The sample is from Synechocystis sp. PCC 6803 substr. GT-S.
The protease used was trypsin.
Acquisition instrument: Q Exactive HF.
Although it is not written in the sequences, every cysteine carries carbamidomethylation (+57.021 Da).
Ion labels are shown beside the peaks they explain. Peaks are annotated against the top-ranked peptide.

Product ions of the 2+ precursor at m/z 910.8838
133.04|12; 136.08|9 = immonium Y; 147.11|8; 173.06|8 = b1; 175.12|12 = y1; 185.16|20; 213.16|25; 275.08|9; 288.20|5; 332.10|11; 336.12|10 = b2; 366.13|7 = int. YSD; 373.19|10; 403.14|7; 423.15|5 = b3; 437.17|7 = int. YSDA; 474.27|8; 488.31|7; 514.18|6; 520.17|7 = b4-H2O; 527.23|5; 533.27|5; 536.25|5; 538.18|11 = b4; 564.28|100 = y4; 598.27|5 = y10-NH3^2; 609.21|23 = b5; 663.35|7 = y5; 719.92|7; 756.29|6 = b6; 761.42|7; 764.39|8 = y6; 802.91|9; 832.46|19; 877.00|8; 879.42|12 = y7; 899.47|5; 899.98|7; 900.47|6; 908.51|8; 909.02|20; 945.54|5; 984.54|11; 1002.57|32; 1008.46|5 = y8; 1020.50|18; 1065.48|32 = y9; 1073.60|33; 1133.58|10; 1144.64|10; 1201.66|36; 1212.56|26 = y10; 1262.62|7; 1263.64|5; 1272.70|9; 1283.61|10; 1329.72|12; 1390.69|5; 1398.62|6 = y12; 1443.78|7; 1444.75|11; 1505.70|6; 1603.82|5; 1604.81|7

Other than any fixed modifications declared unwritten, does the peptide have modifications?
Yes, report carbamylation on the N-terminus.

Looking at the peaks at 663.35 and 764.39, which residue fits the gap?
Spacing 101.04 -> threonine (T), residue mass 101.05.

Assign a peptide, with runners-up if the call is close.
{"[Carbamyl]-EYSDAFGEDTVPYER": 0.90}